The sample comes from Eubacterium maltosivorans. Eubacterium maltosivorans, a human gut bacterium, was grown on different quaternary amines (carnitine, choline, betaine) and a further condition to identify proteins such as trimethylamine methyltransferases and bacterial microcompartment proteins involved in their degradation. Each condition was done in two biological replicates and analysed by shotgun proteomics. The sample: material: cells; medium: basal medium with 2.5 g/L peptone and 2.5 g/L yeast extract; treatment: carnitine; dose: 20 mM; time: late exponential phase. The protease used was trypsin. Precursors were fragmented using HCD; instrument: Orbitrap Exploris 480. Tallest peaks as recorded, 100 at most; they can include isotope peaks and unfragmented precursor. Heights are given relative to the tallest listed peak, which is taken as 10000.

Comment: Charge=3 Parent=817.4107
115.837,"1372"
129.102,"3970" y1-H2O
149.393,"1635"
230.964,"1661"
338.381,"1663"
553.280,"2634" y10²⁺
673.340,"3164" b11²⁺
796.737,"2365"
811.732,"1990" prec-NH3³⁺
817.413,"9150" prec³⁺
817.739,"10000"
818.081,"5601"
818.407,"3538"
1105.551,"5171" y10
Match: KIEQENM[+15.9949]KAEKPEFNVGDTVK [low, 60%]
Measured neutral mass: 2449.210 Da